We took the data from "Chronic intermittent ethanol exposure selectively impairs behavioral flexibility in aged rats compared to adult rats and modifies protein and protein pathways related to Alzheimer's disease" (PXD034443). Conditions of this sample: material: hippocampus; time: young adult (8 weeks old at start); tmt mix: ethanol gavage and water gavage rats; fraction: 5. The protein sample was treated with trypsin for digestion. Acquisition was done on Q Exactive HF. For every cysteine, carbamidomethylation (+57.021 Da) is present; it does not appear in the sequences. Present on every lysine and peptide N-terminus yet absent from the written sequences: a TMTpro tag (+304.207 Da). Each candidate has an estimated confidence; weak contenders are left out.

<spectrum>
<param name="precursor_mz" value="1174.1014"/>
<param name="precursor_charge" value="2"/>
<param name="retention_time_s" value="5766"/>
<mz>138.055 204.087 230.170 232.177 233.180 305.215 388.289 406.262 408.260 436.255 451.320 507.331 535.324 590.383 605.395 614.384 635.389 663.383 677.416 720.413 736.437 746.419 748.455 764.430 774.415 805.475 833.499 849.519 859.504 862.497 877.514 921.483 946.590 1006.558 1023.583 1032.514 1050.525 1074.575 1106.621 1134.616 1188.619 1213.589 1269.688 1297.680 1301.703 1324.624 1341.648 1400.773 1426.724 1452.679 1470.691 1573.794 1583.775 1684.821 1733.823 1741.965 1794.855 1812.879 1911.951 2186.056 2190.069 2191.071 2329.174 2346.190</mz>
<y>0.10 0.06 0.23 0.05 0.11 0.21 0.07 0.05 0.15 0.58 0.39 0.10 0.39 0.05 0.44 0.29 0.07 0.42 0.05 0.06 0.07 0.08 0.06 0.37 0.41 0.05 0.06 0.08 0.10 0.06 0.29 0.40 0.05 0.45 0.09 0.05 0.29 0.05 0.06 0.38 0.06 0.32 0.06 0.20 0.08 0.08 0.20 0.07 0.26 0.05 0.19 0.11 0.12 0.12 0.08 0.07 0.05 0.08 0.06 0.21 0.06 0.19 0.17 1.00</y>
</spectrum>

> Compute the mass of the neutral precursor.
Subtract 1.00728 from the m/z and multiply the result by 2: 2346.188 Da.

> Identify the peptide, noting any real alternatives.
MVQTLEQYEFCYK (confidence 0.99)

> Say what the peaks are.
436.255 is b1; 1006.558 is b6; 663.383 is b3; 774.415 is y3; 921.483 is y4; 535.324 is b2; 451.320 is y1; 1134.616 is b7; 764.430 is b4; 1213.589 is y6; 877.514 is b5; 614.384 is y2; 1050.525 is y5; 1426.724 is b9; 305.215 is intact tag; 1297.680 is b8; 1341.648 is y7; 1470.691 is y8; 408.260 is a1; 1684.821 is y10; 1583.775 is y9; 1573.794 is b10; 507.331 is a2; 859.504 is b5-H2O; 1324.624 is y7-NH3; 746.419 is b4-H2O; 1733.823 is b11; 1812.879 is y11; 849.519 is a5; 635.389 is a3; 736.437 is a4; 1269.688 is a8; 1106.621 is a7; 1911.951 is y12; 1452.679 is y8-H2O; 1032.514 is y5-H2O

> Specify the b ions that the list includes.
b1, b2, b3, b4, b5, b6, b7, b8, b9, b10 and b11.